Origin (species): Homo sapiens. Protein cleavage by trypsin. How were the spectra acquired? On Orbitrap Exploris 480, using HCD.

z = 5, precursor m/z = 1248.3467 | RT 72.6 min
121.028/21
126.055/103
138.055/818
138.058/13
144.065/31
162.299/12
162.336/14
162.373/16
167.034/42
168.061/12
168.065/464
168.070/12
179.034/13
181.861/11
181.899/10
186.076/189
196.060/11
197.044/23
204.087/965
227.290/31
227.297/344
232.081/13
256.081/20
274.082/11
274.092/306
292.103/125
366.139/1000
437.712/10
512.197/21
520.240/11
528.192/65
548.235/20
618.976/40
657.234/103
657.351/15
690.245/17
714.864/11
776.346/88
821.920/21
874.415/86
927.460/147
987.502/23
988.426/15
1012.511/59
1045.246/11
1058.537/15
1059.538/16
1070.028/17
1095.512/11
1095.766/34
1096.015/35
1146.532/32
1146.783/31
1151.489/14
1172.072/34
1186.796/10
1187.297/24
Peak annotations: HexNAc fragment oxonium at 138.055, HexNAc fragment oxonium at 144.065, HexNAc-2H2O oxonium at 168.065, HexNAc-H2O oxonium at 186.076, HexNAc oxonium at 204.087, NeuAc-H2O oxonium at 274.092, NeuAc oxonium at 292.103, HexHexNAc oxonium at 366.139, y8^2 at 437.712, HexHexNAcFuc oxonium at 512.197, a5 at 520.240, Hex2HexNAc oxonium at 528.192, b5 at 548.235, HexHexNAcNeuAc oxonium at 657.234, y13^2 at 657.351, y14^2 at 714.864, b7 at 776.346, y8 at 874.415, y18^2 at 927.460, y9 at 987.502, b9 at 988.426, y20^2 at 1012.511, y10 at 1058.537, y10 isotope at 1059.538, y21^2 at 1070.028, Y1^4 at 1095.512, Y1^4 isotope at 1095.766, Y1^4 2nd isotope at 1096.015, b10 at 1151.489, y23^2 at 1172.072, Y3^4 at 1186.796
Likeliest peptide: FEDGVLDPDYPRN[Glycan:HexNAc4Hex5Fuc1NeuAc1]ISDGFDGIPDNVDAALALPAHSYSGR as its M+2 isotope, probability 0.90
Mods: an N-glycan of composition HexNAc4Hex5Fuc1NeuAc1 on N13
Intensity explained: 84%
Bond coverage: 13 of 38
Protein's organism: Homo sapiens
Order not fixed by the main ion series: F1-V5, L6-D7, P8-D9, P11-D16, G17-F18, G20-I21, P22-V25, A27-L29, P32-R39